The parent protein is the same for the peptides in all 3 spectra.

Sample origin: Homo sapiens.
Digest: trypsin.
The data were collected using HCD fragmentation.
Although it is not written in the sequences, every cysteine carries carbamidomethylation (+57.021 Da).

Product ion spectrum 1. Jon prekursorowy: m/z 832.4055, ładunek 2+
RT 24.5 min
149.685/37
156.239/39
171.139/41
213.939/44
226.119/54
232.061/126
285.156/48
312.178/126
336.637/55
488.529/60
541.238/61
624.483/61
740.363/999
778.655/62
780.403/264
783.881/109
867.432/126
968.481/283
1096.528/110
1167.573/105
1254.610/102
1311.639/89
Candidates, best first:
1) PSPAGSAQTSPELEHR | 99%
Identified fragments:
149.685/37 (?)
156.239/39 (?)
171.139/41 (?)
213.939/44 (?)
226.119/54 (internal PAG)
232.061/126 (?)
285.156/48 (?)
312.178/126 (y2)
336.637/55 (?)
488.529/60 (?)
541.238/61 (?)
624.483/61 (?)
740.363/999 (y14 2+)
778.655/62 (?)
780.403/264 (y6)
783.881/109 (y15 2+)
867.432/126 (y7)
968.481/283 (y8)
1096.528/110 (y9)
1167.573/105 (y10)
1254.610/102 (y11)
1311.639/89 (y12)

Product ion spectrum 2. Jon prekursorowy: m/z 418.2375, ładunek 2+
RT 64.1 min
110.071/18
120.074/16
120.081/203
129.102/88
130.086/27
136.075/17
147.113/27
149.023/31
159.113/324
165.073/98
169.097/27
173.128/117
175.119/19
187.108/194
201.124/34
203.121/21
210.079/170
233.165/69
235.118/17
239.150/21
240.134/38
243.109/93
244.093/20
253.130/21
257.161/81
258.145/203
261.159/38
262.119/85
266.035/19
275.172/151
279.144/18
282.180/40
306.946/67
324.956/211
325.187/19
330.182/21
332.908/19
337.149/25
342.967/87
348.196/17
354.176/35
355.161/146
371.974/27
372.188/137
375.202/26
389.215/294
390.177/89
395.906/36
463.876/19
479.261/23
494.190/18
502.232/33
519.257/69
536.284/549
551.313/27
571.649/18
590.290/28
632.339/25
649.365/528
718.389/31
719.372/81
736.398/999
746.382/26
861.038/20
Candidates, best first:
1) VSLFNQK | 99%
Identified fragments:
110.071/18 (?)
120.074/16 (?)
120.081/203 (imm(F))
129.102/88 (y1-H2O)
130.086/27 (y1-NH3)
136.075/17 (?)
147.113/27 (y1)
149.023/31 (?)
159.113/324 (a2)
165.073/98 (?)
169.097/27 (b2-H2O)
173.128/117 (internal SL-CO)
175.119/19 (?)
187.108/194 (b2)
201.124/34 (internal SL)
203.121/21 (?)
210.079/170 (?)
233.165/69 (internal LF-CO)
235.118/17 (?)
239.150/21 (?)
240.134/38 (?)
243.109/93 (internal NQ)
244.093/20 (?)
253.130/21 (?)
257.161/81 (y2-H2O)
258.145/203 (y2-NH3)
261.159/38 (internal LF)
262.119/85 (internal FN)
266.035/19 (?)
275.172/151 (y2)
279.144/18 (?)
282.180/40 (b3-H2O)
306.946/67 (?)
324.956/211 (?)
325.187/19 (y5 2+)
330.182/21 (?)
332.908/19 (?)
337.149/25 (?)
342.967/87 (?)
348.196/17 (?)
354.176/35 (?)
355.161/146 (?)
371.974/27 (?)
372.188/137 (y3-NH3)
375.202/26 (internal LFN)
389.215/294 (y3)
390.177/89 (internal FNQ)
395.906/36 (?)
463.876/19 (?)
479.261/23 (?)
494.190/18 (?)
502.232/33 (?)
519.257/69 (y4-NH3)
536.284/549 (y4)
551.313/27 (?)
571.649/18 (?)
590.290/28 (?)
632.339/25 (y5-NH3)
649.365/528 (y5)
718.389/31 (y6-H2O)
719.372/81 (y6-NH3)
736.398/999 (y6)
746.382/26 (?)
861.038/20 (?)

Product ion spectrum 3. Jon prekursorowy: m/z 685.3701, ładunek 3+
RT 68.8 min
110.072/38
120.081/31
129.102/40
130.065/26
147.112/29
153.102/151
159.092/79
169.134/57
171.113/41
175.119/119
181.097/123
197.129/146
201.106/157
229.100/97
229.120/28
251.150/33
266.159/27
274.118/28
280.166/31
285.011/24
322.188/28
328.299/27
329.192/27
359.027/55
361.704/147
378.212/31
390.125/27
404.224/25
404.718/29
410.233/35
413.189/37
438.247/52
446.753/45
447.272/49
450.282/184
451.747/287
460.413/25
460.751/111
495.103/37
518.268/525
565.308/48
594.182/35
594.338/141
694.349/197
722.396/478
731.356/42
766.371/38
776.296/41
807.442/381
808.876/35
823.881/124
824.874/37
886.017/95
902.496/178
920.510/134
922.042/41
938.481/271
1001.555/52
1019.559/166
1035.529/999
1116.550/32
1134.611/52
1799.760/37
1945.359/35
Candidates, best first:
1) PVIHFQPTVPMLEDKFR | 99%
Identified fragments:
110.072/38 (imm(H))
120.081/31 (imm(F))
129.102/40 (?)
130.065/26 (?)
147.112/29 (?)
153.102/151 (?)
159.092/79 (?)
169.134/57 (a2)
171.113/41 (?)
175.119/119 (y1)
181.097/123 (?)
197.129/146 (b2)
201.106/157 (internal PM-CO)
229.100/97 (internal PM)
229.120/28 (?)
251.150/33 (internal IH)
266.159/27 (?)
274.118/28 (?)
280.166/31 (?)
285.011/24 (?)
322.188/28 (y2)
328.299/27 (?)
329.192/27 (?)
359.027/55 (?)
361.704/147 (b6 2+)
378.212/31 (?)
390.125/27 (?)
404.224/25 (y6 2+)
404.718/29 (?)
410.233/35 (b7 2+)
413.189/37 (?)
438.247/52 (?)
446.753/45 (?)
447.272/49 (b4)
450.282/184 (y3)
451.747/287 (b8-H2O 2+)
460.413/25 (?)
460.751/111 (b8 2+)
495.103/37 (?)
518.268/525 (y8 2+)
565.308/48 (y4)
594.182/35 (?)
594.338/141 (b5)
694.349/197 (y5)
722.396/478 (b6)
731.356/42 (?)
766.371/38 (?)
776.296/41 (?)
807.442/381 (y6)
808.876/35 (?)
823.881/124 (?)
824.874/37 (?)
886.017/95 (?)
902.496/178 (b8-H2O)
920.510/134 (b8)
922.042/41 (?)
938.481/271 (y7)
1001.555/52 (b9-H2O)
1019.559/166 (b9)
1035.529/999 (y8)
1116.550/32 (?)
1134.611/52 (y9)
1799.760/37 (?)
1945.359/35 (?)

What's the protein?
Transmembrane protein 266 (TMEM266, Q2M3C6).

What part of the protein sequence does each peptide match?
PSPAGSAQTSPELEHR (458-473), VSLFNQK (474-480), PVIHFQPTVPMLEDKFR (492-508).

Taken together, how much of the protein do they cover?
8%, that is 40 of 523 residues.